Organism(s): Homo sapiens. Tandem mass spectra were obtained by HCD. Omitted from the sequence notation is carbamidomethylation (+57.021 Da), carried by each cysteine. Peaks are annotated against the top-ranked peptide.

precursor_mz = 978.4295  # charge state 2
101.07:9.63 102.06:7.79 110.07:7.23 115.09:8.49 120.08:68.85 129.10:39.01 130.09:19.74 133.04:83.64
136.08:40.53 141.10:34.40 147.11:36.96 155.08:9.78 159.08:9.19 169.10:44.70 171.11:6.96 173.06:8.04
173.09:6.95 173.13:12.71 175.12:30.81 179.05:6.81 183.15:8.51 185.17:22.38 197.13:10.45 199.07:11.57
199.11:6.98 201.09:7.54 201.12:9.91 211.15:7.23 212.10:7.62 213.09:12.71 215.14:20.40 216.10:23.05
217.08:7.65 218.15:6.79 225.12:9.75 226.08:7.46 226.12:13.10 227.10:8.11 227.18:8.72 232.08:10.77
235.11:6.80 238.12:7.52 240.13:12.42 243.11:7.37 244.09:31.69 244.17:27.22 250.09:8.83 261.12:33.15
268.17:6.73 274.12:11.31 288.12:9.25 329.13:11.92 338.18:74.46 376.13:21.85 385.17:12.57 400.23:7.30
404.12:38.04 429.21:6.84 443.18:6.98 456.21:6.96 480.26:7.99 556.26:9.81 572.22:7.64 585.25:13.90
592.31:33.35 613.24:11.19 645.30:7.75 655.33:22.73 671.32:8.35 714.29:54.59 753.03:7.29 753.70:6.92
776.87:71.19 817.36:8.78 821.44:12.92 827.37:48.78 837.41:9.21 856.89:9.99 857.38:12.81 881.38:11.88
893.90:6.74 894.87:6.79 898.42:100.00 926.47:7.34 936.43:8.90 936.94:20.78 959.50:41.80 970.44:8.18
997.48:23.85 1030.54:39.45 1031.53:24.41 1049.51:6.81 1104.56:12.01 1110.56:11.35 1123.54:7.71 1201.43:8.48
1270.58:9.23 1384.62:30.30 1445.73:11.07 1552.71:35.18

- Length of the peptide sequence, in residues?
  It contains 18 residues.

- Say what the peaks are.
  133.04: immonium C(cam)
136.08: immonium Y
173.06: b(2)
175.12: y(1)
216.10: a(3)
226.08: b(3)-18
226.12: int. PAG
244.09: b(3)
329.13: int. ACP
338.18: y(2)
376.13: a(4)
404.12: b(4)
556.26: int. PAGGCL
572.22: b(6)
613.24: y(4)
714.29: y(5)
776.87: y(14)^2
827.37: y(6)
856.89: y(15)^2
881.38: y(7)-17
898.42: y(7)
997.48: y(8)
1110.56: y(9)
1270.58: y(10)
1552.71: y(14)

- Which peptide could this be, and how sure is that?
  N[Deamidated]GACPAGGCLVALTCDYR [confident]

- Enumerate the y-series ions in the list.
  y1, y2, y4, y5, y6, y7, y8, y9, y10, y14 and y15.

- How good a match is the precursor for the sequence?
  The computed m/z is 978.4241; the error is therefore +5.6 ppm.

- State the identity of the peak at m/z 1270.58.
  What appears at m/z 1270.58 is y(10), namely the last 10 residues (CLVALTCDYR), charge 1+.